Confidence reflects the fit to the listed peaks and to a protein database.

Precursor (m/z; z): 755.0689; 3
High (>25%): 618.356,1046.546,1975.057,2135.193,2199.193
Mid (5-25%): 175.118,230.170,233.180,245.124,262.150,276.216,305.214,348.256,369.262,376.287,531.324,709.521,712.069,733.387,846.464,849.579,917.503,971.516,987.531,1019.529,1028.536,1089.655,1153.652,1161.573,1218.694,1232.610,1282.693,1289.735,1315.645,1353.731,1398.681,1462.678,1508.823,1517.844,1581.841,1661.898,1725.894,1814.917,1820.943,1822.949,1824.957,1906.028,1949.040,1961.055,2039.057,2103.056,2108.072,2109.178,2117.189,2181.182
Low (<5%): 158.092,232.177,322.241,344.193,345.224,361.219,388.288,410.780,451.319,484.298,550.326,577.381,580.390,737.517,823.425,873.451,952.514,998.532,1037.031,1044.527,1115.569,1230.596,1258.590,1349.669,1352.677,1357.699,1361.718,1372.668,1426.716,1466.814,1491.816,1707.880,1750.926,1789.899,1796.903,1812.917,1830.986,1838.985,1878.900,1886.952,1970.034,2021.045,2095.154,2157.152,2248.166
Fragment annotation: 175.118 (y1 +R) | 262.150 (y2 +S) | 361.219 (y3 +V) | 531.324 (y5 +GL) | 618.356 (y6 +S) | 733.387 (y7 +D) | 846.464 (y8 +L) | 917.503 (y9 +A) | 1046.546 (y10 +E) | 1161.573 (y11 +D) | 1232.610 (y12 +A) | 737.517 (b1 +[+304.2071]-K[+304.2071]) | 369.262 (b1(2+)) | 823.425 (b9(2+)) | 1789.899 (b11 +SG) | 158.092 (y1-NH3) | 245.124 (y2-NH3) | 344.193 (y3-NH3) | 1028.536 (y10-H2O) | 1315.645 (y13-CH4SO) | 1462.678 (y14-CH4SO) | 1153.652 (b5-CH4SO) | 1282.693 (b6-CH4SO) | 1353.731 (b7-CH4SO) | 1466.814 (b8-CH4SO) | 1581.841 (b9-CH4SO) | 1725.894 (b11-CH4SO) | 1838.985 (b12-CH4SO) | 709.521 (a1) | 305.214 (intact tag)
Likeliest peptide: [+304.2071]-K[+304.2071]M[+15.9949]M[+15.9949]ADEALDSGLVSR
Probability correct: 0.99
Alternatives: none close
Modified residues: a TMTpro tag on the N-terminus, a TMTpro tag on K1, oxidation on M2 and oxidation on M3
Chemical formula: C82[13C]14H165N21[15N]4O32S2
Error: +0.2 ppm
Explained intensity: 36%
Backbone bonds with an ion: 13 of 14
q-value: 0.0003
Organism: Mus musculus

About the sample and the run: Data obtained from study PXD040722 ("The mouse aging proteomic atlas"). Sampled organism(s): Mus musculus. Conditions of this sample: strain: C57BL/6J; genotype: wild type; mixed in run: ages 6, 15, 24 and 30 months. The peptides result from digestion with trypsin. Mass spectrometer used: Orbitrap Fusion Lumos.